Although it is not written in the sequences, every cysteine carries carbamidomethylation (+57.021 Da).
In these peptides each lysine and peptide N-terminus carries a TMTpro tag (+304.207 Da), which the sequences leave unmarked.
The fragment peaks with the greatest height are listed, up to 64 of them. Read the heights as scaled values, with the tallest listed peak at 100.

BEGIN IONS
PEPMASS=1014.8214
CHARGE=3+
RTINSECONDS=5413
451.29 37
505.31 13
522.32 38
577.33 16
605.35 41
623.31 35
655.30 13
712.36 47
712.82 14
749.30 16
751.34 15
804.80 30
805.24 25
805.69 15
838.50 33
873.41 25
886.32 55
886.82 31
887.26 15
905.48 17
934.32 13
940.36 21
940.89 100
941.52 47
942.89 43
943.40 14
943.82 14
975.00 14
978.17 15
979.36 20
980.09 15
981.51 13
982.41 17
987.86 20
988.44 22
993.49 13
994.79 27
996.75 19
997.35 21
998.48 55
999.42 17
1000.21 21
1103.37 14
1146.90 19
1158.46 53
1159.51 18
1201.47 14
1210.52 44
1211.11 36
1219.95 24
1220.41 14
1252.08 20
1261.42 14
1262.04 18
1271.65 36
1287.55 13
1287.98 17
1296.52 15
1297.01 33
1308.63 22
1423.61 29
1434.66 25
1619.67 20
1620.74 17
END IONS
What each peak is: 451.29 y1 +K, 522.32 y2 +A, 623.31 y3 +T, 751.34 y4 +Q, 838.50 y5 +S, 998.48 y6 +C, 1158.46 y7 +C, 1271.65 y8 +L, 1434.66 y9 +Y, 1619.67 y11 +GQ, 1219.95 y17 2+, 605.35 b2 +YH, 1308.63 b7, 655.30 b7 2+, 1423.61 b8 +D, 712.36 b8 2+, 804.80 b10 2+ +GQ, 886.32 b11 2+ +Y, 942.89 b12 2+ +L, 1103.37 b14 2+ +CC, 1146.90 b15 2+ +S, 1210.52 b16 2+ +Q, 1261.42 b17 2+ +T, 1297.01 b18 2+ +A, 1201.47 b16-H2O 2+, 1252.08 b17-H2O 2+, 577.33 a2, 505.31 y2-NH3 or b5 2+, 999.42 y6 iso1, 1159.51 y7 iso1, 1620.74 y11 iso1
Putative peptide: YHPCFWIDGQYLCCSQTAK, probability 0.99
Modified residues: only the fixed ones
Monoisotopic mass: 3041.4483 Da
Error: -2.0 ppm
Explained intensity: 55%
Bond coverage: 12 of 18
Stretches of unproven order: Y1-H2, P3-I7, G9-Q10

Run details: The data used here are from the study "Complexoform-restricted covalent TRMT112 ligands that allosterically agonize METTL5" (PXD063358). The biological source of the sample is Homo sapiens. The sample: strain: Ramos; material: cells; extract: streptavidin enrichment of probe-labelled proteins (protein-directed ABPP); method: TMT multiplex, MS3, Orbitrap; multiplexed conditions: DMSO or competitors FWG-1A, FWG-1B, FWG-2A, FWG-2B (50 µM, 3 h) followed by alkyne probes FWG-3A, FWG-3B, FWG-4A, FWG-4B (10 µM, 1 h); fraction: 10. Digest: trypsin. Dissociation method: CID. Low-resolution MS/MS; allow 0.5 m/z on fragment masses.